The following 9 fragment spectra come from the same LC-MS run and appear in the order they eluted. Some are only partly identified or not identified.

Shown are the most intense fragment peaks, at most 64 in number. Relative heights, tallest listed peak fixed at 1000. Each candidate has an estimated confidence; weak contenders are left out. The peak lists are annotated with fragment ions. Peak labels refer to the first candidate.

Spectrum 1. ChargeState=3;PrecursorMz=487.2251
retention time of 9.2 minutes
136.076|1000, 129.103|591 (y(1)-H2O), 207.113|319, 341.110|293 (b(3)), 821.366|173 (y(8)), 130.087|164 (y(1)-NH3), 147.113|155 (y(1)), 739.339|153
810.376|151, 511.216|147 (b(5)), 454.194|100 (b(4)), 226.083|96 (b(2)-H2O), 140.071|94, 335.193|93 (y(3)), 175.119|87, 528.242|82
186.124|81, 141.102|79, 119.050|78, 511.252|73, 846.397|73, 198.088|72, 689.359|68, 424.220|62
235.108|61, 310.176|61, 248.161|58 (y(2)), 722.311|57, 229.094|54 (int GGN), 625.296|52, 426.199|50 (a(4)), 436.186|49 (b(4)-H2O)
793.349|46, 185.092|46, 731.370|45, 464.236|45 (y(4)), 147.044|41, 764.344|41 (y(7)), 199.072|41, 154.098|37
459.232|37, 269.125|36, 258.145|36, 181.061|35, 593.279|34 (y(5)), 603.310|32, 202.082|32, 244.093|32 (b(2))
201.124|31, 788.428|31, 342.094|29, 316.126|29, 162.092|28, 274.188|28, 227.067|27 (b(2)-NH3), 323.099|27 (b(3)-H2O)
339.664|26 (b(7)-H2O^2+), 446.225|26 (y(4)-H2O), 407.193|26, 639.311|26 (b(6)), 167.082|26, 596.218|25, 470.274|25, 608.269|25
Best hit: QDD[Dehydrated]LGKGGNEESTK (probable, 85%)
Precursor error: -3.6 ppm
Order not fixed by the main ion series: Q1-D2, G8-N9

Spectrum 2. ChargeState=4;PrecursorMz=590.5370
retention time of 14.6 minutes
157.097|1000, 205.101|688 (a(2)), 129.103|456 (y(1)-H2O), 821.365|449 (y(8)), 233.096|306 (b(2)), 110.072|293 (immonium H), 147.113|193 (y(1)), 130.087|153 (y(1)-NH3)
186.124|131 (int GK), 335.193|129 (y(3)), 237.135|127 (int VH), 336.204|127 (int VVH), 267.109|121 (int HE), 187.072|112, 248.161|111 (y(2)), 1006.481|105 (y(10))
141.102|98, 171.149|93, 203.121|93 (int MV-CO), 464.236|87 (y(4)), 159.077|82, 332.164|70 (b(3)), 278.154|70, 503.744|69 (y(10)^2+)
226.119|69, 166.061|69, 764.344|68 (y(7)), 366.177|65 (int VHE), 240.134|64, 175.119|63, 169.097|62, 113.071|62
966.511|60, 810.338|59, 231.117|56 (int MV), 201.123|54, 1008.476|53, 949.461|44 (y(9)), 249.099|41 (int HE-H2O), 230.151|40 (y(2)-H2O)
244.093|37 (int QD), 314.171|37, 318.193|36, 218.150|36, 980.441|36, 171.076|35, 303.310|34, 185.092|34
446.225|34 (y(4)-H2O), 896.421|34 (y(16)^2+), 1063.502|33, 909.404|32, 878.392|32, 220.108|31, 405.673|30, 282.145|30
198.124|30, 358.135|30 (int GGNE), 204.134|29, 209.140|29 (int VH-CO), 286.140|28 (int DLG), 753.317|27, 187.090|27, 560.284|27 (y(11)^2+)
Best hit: TMVVHEK[Carbamidomethyl]QDDLGKGGNEESTK (possible, 50%); or TMVVH[Carbamidomethyl]EKQDDLGKGGNEESTK (unlikely, 10%); or TMVVHE[Carbamidomethyl]KQDDLGKGGNEESTK (unlikely, 5%)

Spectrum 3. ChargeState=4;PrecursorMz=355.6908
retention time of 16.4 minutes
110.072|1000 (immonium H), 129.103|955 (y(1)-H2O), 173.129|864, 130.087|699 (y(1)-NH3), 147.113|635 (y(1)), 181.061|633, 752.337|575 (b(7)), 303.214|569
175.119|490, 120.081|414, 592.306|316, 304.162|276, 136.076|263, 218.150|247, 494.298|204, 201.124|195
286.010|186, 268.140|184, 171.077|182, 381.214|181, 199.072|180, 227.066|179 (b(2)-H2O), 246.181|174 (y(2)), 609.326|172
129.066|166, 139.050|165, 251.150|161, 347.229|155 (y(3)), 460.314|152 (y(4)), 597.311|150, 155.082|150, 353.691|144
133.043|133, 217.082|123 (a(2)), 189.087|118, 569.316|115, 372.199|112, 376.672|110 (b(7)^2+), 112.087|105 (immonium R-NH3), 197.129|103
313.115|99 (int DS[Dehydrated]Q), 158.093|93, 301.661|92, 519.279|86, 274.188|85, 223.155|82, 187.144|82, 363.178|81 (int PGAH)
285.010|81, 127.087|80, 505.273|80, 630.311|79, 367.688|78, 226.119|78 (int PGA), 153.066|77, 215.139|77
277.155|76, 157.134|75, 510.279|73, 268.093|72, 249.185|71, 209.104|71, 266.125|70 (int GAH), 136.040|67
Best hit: EDS[Dehydrated]QRPGAHLTVK (unlikely, 35%); or ED[Dehydrated]SQRPGAHLTVK (unlikely, 30%); or E[Dehydrated]DSQRPGAHLTVK (unlikely, 20%)

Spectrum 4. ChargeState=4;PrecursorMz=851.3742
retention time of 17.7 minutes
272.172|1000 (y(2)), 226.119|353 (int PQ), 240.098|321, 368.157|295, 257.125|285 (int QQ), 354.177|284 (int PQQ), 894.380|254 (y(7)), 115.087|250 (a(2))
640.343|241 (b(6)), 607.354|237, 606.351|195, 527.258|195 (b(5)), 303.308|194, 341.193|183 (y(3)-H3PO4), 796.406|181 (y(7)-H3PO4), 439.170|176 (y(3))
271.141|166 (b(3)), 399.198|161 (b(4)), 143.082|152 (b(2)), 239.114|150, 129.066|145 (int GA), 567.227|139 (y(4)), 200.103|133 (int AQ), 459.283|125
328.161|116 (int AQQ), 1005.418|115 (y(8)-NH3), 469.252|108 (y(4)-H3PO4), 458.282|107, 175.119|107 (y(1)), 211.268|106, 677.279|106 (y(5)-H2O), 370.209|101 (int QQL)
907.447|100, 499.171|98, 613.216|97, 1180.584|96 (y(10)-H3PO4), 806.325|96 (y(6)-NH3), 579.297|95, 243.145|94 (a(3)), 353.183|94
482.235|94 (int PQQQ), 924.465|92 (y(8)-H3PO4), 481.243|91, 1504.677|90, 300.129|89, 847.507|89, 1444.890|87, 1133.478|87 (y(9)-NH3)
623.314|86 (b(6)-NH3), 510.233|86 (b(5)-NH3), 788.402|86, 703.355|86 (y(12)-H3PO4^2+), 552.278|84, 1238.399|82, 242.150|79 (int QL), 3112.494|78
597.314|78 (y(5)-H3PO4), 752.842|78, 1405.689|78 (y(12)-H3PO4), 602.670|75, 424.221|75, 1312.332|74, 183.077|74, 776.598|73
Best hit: AAQQQLQQDSGGGGGGGGGAGC[Carbamidomethyl]PQQQQAQQQS[Phospho]PR (probable, 90%)
Precursor error: +3.6 ppm
Order not fixed by the main ion series: Q7-Q27, A28-Q30

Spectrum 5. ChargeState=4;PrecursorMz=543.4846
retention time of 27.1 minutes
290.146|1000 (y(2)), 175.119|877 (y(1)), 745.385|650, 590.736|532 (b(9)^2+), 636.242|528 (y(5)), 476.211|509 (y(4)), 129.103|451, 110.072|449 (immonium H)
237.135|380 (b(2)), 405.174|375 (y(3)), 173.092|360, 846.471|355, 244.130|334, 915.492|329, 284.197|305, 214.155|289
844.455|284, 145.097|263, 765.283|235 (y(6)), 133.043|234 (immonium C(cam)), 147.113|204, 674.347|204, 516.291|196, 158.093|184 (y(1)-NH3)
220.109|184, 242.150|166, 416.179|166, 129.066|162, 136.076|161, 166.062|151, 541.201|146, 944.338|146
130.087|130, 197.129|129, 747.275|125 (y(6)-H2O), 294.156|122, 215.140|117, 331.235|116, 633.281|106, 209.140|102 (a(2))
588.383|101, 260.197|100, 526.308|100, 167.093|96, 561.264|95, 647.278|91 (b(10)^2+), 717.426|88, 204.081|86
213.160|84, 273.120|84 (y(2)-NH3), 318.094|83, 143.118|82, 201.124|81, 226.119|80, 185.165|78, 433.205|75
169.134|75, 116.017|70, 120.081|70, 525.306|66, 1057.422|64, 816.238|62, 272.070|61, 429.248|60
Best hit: VHK[Carbamidomethyl]EC[Carbamidomethyl]C[Carbamidomethyl]HGDLLEC[Carbamidomethyl]ADDR (unlikely, 35%); or VHKEC[Carbamidomethyl]C[Carbamidomethyl]H[Carbamidomethyl]GDLLEC[Carbamidomethyl]ADDR (unlikely, 25%); or [Carbamidomethyl]-VHKEC[Carbamidomethyl]C[Carbamidomethyl]HGDLLEC[Carbamidomethyl]ADDR (unlikely, 5%)

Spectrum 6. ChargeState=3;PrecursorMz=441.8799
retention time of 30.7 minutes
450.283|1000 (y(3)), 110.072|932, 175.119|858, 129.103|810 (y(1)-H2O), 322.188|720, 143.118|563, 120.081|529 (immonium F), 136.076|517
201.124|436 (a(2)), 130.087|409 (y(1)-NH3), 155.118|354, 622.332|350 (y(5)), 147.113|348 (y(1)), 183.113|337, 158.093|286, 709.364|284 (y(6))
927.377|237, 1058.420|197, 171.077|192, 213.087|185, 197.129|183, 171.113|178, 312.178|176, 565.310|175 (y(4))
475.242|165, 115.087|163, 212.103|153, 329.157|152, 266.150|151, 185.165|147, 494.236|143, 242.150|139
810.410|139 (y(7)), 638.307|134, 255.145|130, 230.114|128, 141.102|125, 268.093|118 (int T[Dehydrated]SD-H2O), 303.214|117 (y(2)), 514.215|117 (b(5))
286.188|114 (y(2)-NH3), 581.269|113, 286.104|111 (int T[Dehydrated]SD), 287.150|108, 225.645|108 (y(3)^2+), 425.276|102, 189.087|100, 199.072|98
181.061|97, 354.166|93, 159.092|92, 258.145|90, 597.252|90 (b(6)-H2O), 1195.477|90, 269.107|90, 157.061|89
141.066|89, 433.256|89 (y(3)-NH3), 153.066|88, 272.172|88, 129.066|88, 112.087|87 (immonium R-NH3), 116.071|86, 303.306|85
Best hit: DIT[Dehydrated]SDTSGDFRK (unlikely, 30%); or D[Dehydrated]ITSDTSGDFRK (unlikely, 20%); or DITSD[Dehydrated]TSGDFRK (unlikely, 20%); or DITS[Dehydrated]DTSGDFRK (unlikely, 15%)

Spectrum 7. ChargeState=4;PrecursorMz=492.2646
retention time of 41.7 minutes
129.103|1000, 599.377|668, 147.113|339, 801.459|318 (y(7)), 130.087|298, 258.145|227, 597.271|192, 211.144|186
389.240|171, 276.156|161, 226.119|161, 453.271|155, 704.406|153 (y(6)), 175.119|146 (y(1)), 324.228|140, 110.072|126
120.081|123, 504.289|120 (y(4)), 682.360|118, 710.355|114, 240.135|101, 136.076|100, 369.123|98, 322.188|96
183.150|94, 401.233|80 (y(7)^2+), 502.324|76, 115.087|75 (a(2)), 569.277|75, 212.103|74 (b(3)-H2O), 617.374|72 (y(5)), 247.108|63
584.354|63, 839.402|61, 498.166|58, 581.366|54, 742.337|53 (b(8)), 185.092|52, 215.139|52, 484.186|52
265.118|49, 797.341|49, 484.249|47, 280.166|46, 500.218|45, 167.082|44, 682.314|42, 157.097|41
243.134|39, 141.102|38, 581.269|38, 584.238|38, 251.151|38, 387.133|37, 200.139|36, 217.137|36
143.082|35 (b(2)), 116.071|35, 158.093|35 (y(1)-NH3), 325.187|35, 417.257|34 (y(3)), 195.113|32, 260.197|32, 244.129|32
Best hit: AASGT[Dehydrated]KEDPNLVPSISNKR (unlikely, 30%); or AASGTKED[Dehydrated]PNLVPSISNKR (unlikely, 25%); or AAS[Dehydrated]GTKEDPNLVPSISNKR (unlikely, 20%); or AASGTKE[Dehydrated]DPNLVPSISNKR (unlikely, 15%)

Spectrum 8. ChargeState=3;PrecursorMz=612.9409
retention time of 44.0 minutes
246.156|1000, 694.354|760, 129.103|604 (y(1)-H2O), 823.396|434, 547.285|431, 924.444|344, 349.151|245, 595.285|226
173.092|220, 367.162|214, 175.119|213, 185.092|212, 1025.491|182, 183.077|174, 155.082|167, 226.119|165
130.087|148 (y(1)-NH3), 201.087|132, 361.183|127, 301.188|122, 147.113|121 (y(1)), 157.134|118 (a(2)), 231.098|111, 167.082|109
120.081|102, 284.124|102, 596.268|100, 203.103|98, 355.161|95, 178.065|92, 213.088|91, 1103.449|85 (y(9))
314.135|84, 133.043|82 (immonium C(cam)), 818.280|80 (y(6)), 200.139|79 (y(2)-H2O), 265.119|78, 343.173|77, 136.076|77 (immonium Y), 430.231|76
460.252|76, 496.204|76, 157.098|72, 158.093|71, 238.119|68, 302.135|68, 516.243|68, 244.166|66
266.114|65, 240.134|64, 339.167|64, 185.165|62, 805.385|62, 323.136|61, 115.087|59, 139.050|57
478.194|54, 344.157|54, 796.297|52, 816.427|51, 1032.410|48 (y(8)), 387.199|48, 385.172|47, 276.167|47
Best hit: LAKEYEATLEEC[Carbamidomethyl]C[Carbamidomethyl]AK with a sodium ion in place of a proton (+21.982 Da) (unlocalised) (possible, 40%)

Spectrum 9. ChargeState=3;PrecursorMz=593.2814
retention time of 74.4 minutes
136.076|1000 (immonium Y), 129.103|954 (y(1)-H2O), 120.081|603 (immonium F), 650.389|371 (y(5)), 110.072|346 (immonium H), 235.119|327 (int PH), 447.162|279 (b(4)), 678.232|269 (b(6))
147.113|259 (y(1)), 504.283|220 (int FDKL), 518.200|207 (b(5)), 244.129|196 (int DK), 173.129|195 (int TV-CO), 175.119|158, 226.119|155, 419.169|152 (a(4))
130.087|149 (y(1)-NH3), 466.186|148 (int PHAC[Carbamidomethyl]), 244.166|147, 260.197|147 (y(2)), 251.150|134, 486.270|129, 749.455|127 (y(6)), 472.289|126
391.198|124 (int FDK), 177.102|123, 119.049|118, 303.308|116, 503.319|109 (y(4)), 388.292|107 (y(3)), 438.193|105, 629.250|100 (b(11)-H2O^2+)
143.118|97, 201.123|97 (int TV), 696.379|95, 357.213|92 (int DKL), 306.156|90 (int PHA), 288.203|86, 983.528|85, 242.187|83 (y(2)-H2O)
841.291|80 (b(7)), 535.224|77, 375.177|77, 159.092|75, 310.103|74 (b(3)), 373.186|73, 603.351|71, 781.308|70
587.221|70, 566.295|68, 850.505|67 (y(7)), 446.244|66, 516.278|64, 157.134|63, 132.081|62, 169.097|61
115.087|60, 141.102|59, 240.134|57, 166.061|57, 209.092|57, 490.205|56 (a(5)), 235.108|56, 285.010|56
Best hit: D[Dehydrated]DPHAC[Carbamidomethyl]YSTVFDKLK (possible, 45%); or DD[Dehydrated]PHAC[Carbamidomethyl]YSTVFDKLK (possible, 45%)

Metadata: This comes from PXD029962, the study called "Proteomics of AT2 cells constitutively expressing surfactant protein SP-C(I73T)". The sample originates from Mus musculus. Sample conditions: strain: C57BL/6J; material: isolated lung alveolar type 2 cells; genotype: Sftpc I73T knock-in (I73T/CreERT). Peptides were produced with trypsin as the protease. Fragmentation was carried out by HCD, with Q Exactive HF as the instrument.